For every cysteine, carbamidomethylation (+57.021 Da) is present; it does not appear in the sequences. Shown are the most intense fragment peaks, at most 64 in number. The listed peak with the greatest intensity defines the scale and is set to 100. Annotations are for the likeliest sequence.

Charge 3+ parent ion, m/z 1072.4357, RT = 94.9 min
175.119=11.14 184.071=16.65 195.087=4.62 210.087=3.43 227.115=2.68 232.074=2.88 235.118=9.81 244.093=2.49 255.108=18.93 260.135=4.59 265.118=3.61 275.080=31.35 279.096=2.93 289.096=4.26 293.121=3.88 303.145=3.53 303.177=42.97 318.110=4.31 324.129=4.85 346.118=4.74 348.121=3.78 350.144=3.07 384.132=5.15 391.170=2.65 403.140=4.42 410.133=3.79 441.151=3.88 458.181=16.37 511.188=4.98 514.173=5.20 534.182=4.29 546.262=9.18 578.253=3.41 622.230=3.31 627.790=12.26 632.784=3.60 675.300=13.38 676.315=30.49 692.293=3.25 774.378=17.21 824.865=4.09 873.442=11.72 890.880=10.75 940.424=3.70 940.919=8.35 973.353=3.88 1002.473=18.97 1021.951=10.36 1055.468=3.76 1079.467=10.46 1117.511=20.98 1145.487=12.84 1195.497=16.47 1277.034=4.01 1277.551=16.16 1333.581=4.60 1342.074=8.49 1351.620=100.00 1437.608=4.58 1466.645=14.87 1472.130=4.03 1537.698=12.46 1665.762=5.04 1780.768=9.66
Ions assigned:
m/z 175.119: y1
m/z 303.177: y3
m/z 546.262: y5
m/z 675.300: y6
m/z 774.378: y7
m/z 873.442: y8
m/z 1002.473: y9
m/z 1117.511: y10
m/z 627.790: y11++
m/z 1351.620: y12
m/z 676.315: y12++
m/z 1466.645: y13
m/z 1537.698: y14
m/z 1665.762: y15
m/z 1780.768: y16
m/z 890.880: y16++
m/z 940.424: y17++
m/z 1021.951: y18++
m/z 1079.467: y19++
m/z 1195.497: y21++
m/z 1277.034: y22++
m/z 275.080: b3
m/z 346.118: b4
m/z 403.140: b5
m/z 534.182: b6
m/z 265.118: y5-NH3++
m/z 824.865: y15-NH3++
m/z 232.074: CA internal
m/z 235.118: PH internal
m/z 244.093: DQ internal
m/z 279.096: DY internal
m/z 289.096: GCA internal
m/z 318.110: GME internal
m/z 348.121: TMD internal
m/z 350.144: DPH internal
m/z 511.188: YTMD internal
m/z 578.253: PHDEV internal
Assignment: GGCAGMEYTMDYVDQADPHDEVVEQDGAR
Assignment confidence: 0.99
Could also be: none close
Elemental formula: C131H195N37O52S3
Calculated mass: 3214.2914 Da
Mass error: -1.9 ppm
Matched intensity: 73%
Bond coverage: 23 of 28
Protein: Iron-sulfur cluster assembly accessory protein (SPO2620, Q5LQ76)
Taxon: Ruegeria pomeroyi
Measured neutral mass: 3214.285 Da
Residues the ladder does not order: G1-C3, T9-M10, Q25-D26, G27-A28

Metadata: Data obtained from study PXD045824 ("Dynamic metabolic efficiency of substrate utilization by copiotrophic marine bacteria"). Organisms in this study: Alteromonas macleodii and Ruegeria pomeroyi DSS-3. Sample details: strain: DSS-3; material: cells; medium: acetate. The digest was prepared with trypsin. MS instrument: Orbitrap Fusion.